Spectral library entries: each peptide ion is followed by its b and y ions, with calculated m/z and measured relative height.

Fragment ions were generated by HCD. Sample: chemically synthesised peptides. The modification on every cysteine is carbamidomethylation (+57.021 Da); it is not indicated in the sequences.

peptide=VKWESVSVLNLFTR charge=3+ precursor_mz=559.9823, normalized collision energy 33
(175.119 9) [y1]
(228.171 5) [b2]
(276.167 13) [y2]
(382.227 2) [y6²⁺]
(408.716 3) [b7²⁺]
(414.250 3) [b3]
(423.235 51) [y3]
(458.250 1) [b8²⁺]
(536.319 35) [y4]
(543.293 3) [b4]
(630.325 8) [b5]
(650.362 100) [y5]
(729.393 9) [b6]
(763.446 46) [y6]
(816.425 19) [b7]
(862.515 8) [y7]
(915.493 18) [b8]
(949.547 11) [y8]
(1028.578 3) [b9]
(1135.647 1) [y10]
(1142.620 3) [b10]

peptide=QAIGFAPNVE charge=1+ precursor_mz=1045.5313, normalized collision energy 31
(200.103 14) [b2]
(247.129 4) [y2]
(313.187 13) [b3]
(361.172 5) [y3]
(370.208 6) [b4]
(458.225 100) [y4]
(517.277 6) [b5]
(529.262 26) [y5]
(588.314 13) [b6]
(799.410 3) [b8]

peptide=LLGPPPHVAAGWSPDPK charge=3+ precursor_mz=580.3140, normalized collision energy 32
(147.113 6) [y1]
(227.175 25) [b2]
(244.166 100) [y2]
(284.197 5) [b3]
(456.245 9) [y4]
(543.277 5) [y5]
(582.793 3) [y11²⁺]
(631.320 3) [y12²⁺]
(679.846 36) [y13²⁺]
(728.373 18) [y14²⁺]
(729.357 7) [y6]
(756.883 44) [y15²⁺]
(786.378 6) [y7]
(813.425 9) [y16²⁺]
(857.415 8) [y8]
(928.452 18) [y9]
(1027.521 6) [y10]
(1164.580 4) [y11]
(1261.632 14) [y12]
(1358.685 15) [y13]

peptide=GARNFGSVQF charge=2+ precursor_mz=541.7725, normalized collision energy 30
(129.066 3) [b2]
(166.086 35) [y1]
(285.167 4) [b3]
(294.145 29) [y2]
(345.670 8) [b7²⁺]
(393.213 2) [y3]
(395.204 11) [b8²⁺]
(399.210 4) [b4]
(459.233 9) [b9²⁺]
(546.278 8) [b5]
(603.300 15) [b6]
(690.332 72) [b7]
(789.400 100) [b8]
(917.459 35) [b9]

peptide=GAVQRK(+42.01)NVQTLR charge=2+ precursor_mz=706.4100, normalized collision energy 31
(175.119 100) [y1]
(228.134 23) [b3]
(288.203 20) [y2]
(389.251 17) [y3]
(512.294 27) [b5]
(517.309 18) [y4]
(528.817 5) [y8²⁺]
(562.812 8) [b10²⁺]
(592.847 5) [y9²⁺]
(616.378 17) [y5]
(642.381 6) [y10²⁺]
(682.399 7) [b6]
(730.421 32) [y6]
(796.442 9) [b7]
(895.511 38) [b8]
(900.526 47) [y7]
(1023.569 30) [b9]
(1124.617 17) [b10]
(1237.701 38) [b11]

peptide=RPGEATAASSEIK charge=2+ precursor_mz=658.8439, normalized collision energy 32
(147.113 69) [y1]
(254.161 4) [b2]
(260.197 69) [y2]
(342.177 6) [b7²⁺]
(377.696 20) [b8²⁺]
(389.239 4) [y3]
(421.212 10) [b9²⁺]
(440.225 6) [b4]
(464.728 2) [b10²⁺]
(476.271 6) [y4]
(529.249 4) [b11²⁺]
(563.304 6) [y5]
(612.310 4) [b6]
(634.341 2) [y6]
(683.347 14) [b7]
(754.384 16) [b8]
(841.416 14) [b9]
(928.448 16) [b10]
(1057.491 100) [b11]
(1160.579 6) [y12]
(1170.575 22) [b12]

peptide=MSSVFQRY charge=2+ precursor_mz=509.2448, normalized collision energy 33
(182.081 24) [y1]
(219.080 21) [b2]
(306.112 6) [b3]
(307.158 4) [y4²⁺]
(338.182 9) [y2]
(466.241 21) [y3]
(613.309 100) [y4]
(712.378 29) [y5]
(799.410 91) [y6]
(886.442 98) [y7]

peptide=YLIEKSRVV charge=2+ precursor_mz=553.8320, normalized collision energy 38
(217.155 2) [y2]
(277.155 47) [b2]
(294.695 3) [y5²⁺]
(359.216 4) [y6²⁺]
(373.256 4) [y3]
(390.239 2) [b3]
(415.758 13) [y7²⁺]
(445.758 3) [b7²⁺]
(460.288 29) [y4]
(472.300 10) [y8²⁺]
(519.281 2) [b4]
(588.383 63) [y5]
(717.425 100) [y6]
(830.509 93) [y7]
(943.594 11) [y8]

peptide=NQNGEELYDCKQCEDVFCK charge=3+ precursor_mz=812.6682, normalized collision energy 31
(147.113 33) [y1]
(243.109 67) [b2]
(307.143 100) [y2]
(357.152 18) [b3]
(454.212 53) [y3]
(543.216 8) [b5]
(553.280 34) [y4]
(668.307 29) [y5]
(687.286 32) [y10²⁺]
(744.799 21) [y11²⁺]
(797.350 22) [y6]
(826.331 39) [y12²⁺]
(882.873 22) [y13²⁺]
(947.394 18) [y14²⁺]
(948.406 19) [b8]
(957.380 37) [y7]
(1040.427 23) [y16²⁺]
(1085.439 26) [y8]
(1097.448 21) [y17²⁺]
(1213.534 15) [y9]
(1373.565 20) [y10]
(1488.592 14) [y11]
(1764.739 8) [y13]

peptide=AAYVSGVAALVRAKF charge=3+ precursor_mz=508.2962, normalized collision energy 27
(143.081 13) [b2]
(166.086 7) [y1]
(294.181 2) [y2]
(306.145 24) [b3]
(365.218 2) [y3]
(402.758 2) [y7²⁺]
(405.213 4) [b4]
(438.277 8) [y8²⁺]
(487.811 4) [y9²⁺]
(492.245 1) [b5]
(516.322 18) [y10²⁺]
(521.319 4) [y4]
(559.838 100) [y11²⁺]
(609.372 45) [y12²⁺]
(620.388 9) [y5]
(679.401 2) [b14²⁺]
(690.904 42) [y13²⁺]
(726.422 6) [y14²⁺]
(733.472 9) [y6]
(804.509 10) [y7]
(875.546 17) [y8]
(1031.636 2) [y10]
(1118.668 6) [y11]

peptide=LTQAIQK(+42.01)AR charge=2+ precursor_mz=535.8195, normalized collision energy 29
(175.119 10) [y1]
(215.139 20) [b2]
(246.156 16) [y2]
(272.664 4) [y4²⁺]
(329.206 6) [y5²⁺]
(343.198 11) [b3]
(414.235 26) [b4]
(416.262 29) [y3]
(428.754 13) [y7²⁺]
(479.277 11) [y8²⁺]
(544.320 80) [y4]
(657.404 69) [y5]
(728.441 100) [y6]
(856.500 63) [y7]
(896.520 1) [b8]
(957.548 10) [y8]

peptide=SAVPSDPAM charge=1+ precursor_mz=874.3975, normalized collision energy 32
(150.058 1) [y1]
(159.076 7) [b2]
(221.095 6) [y2]
(258.145 7) [b3]
(318.148 100) [y3]
(355.198 2) [b4]
(433.175 24) [y4]
(520.207 2) [y5]
(557.257 2) [b6]
(617.260 95) [y6]
(716.328 7) [y7]

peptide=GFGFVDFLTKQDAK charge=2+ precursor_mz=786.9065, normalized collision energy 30
(147.113 17) [y1]
(205.097 23) [b2]
(262.119 44) [b3]
(409.187 19) [b4]
(508.255 11) [b5]
(589.330 11) [y5]
(656.351 25) [y11²⁺]
(684.862 41) [y12²⁺]
(690.378 40) [y6]
(758.396 13) [y13²⁺]
(803.462 32) [y7]
(950.531 34) [y8]
(1065.557 100) [y9]
(1164.626 51) [y10]
(1368.716 16) [y12]

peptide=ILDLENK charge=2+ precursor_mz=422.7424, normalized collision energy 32
(147.113 8) [y1]
(227.175 17) [b2]
(261.156 62) [y2]
(342.202 11) [b3]
(390.198 17) [y3]
(503.282 32) [y4]
(618.309 100) [y5]
(731.393 66) [y6]